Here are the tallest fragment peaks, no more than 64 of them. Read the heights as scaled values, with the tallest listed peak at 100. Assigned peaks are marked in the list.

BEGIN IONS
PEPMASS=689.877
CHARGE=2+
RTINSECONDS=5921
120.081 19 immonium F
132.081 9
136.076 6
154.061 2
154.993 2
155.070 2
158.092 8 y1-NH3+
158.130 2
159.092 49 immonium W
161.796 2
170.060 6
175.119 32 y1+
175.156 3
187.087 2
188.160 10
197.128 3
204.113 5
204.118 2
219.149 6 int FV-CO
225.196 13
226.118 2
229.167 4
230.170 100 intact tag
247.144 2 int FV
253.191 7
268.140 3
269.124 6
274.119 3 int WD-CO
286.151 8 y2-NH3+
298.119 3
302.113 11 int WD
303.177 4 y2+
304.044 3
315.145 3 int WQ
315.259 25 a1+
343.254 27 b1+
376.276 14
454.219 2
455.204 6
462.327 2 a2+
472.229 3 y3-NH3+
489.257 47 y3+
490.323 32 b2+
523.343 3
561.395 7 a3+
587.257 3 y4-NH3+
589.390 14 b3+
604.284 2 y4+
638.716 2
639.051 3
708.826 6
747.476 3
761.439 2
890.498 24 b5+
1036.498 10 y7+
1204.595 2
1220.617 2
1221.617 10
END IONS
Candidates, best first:
  (tmt)-IFVWDWQR, probability 0.99
Modifications: a TMT 6/10/11-plex tag on the N-terminus | Molecular formula: C65[13C]4H96N15[15N]O14 | Calculated mass: 1377.7396 Da | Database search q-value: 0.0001 | Precursor neutral mass: 1377.739 Da | Stretches of unproven order: none

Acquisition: This one is from Mus musculus. Sample conditions: material: liver. The peptides result from digestion with trypsin. Which instrument? Q Exactive HF.